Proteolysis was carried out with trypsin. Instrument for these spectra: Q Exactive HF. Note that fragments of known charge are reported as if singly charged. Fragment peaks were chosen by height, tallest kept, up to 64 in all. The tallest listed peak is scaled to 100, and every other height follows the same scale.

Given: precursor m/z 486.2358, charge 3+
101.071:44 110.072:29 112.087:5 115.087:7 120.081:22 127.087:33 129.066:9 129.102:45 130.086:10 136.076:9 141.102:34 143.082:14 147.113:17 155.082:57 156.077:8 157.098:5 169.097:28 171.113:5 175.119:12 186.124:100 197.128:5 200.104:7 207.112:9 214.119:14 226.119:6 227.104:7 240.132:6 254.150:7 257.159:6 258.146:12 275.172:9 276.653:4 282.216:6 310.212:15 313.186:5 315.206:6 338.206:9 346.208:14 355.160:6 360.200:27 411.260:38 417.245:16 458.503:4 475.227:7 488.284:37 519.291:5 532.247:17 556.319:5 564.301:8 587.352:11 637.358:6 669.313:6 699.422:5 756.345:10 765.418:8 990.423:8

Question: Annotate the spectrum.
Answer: [(101.071, "Imm-Q"), (110.072, "Imm-H"), (112.087, "Imm-R-NH3"), (120.081, "Imm-F"), (175.119, "y1"), (186.124, "a2"), (214.119, "b2"), (254.150, "internal-VPG"), (360.200, "y3"), (475.227, "y4"), (532.247, "y5"), (669.313, "y6"), (756.345, "y7")]

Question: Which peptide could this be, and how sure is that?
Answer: NVPGVSFSHGDGQR [99%]

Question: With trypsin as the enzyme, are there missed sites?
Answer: Missed sites: 0.

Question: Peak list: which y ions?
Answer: y1, y3, y4, y5, y6 and y7.